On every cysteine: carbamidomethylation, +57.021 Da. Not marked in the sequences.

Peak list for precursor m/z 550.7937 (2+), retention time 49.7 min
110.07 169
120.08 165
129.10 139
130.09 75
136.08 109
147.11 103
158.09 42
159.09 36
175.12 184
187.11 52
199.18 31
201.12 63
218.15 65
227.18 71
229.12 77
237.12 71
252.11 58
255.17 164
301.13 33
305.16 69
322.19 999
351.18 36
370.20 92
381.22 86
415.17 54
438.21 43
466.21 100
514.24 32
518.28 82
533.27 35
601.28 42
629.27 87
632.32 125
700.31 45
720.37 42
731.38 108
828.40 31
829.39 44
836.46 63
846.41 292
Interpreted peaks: 147.11 y1, 218.15 y2, 381.22 y3, 518.28 y4, 632.32 y5, 731.38 y6, 846.41 y7, 255.17 b2, 370.20 b3, 720.37 b6, 129.10 y1-H2O, 130.09 y1-NH3, 201.12 y2-NH3, 828.40 y7-H2O, 829.39 y7-NH3, 227.18 a2, 229.12 int. ID, 252.11 int. NH, 301.13 int. HY, 351.18 int. VNH, 466.21 int. DVNH, 514.24 int. VNHY, 110.07 immonium H, 136.08 immonium Y
Interpretation: [Formyl]-LIDVNHYAK
Confidence: 0.75
Observed mass: 1099.573 Da

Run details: Species in the dataset: Mus musculus and Rattus norvegicus. Proteins were cut into peptides with trypsin. Fragmentation type: HCD.